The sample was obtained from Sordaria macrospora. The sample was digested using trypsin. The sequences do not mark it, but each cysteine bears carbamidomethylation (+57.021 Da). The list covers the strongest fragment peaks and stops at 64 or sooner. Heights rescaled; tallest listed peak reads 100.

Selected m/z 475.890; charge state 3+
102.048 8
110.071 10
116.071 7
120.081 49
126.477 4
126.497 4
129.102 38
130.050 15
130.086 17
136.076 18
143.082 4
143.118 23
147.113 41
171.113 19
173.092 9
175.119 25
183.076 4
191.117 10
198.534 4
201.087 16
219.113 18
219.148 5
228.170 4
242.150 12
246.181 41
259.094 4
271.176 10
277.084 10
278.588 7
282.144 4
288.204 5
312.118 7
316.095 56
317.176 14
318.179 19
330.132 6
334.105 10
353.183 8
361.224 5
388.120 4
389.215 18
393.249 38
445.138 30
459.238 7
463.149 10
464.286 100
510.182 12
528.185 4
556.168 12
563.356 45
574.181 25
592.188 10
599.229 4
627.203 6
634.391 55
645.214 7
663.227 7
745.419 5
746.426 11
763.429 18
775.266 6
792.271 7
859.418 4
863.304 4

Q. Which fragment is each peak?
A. Imm-F (120.08), y1-H2O (129.10), y1-NH3 (130.09), internal AV-CO (143.12), y1 (147.11), internal AV (171.11), internal EA-CO (173.09), internal EA-H2O (183.08), internal AF-CO (191.12), internal EA (201.09), internal AF (219.11), y2-H2O (228.17), internal AVA (242.15), y2 (246.18), internal EE (259.09), internal M[Oxidation]E (277.08), internal EEA-H2O (312.12), b3-H2O (316.10), internal VAF (318.18), internal EEA (330.13), b3 (334.11), internal AVAF (389.22), y3 (393.25), b4-H2O (445.14), b4 (463.15), y4 (464.29), y5 (563.36), b5-H2O (574.18), b5 (592.19), b6-CH4SO (599.23), y6 (634.39), b6-H2O (645.21), b6 (663.23), y7-H2O (745.42), y7 (763.43), b7 (792.27), b8 (863.30)

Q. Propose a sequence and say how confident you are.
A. EGM[Oxidation]EEAEAVAFVK
Reliability: 0.99
Runners-up: n/a

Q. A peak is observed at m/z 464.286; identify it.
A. For m/z 464.286, the assignment is y4: the last 4 residues (AFVK), charge 1+.

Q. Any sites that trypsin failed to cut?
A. No site was missed.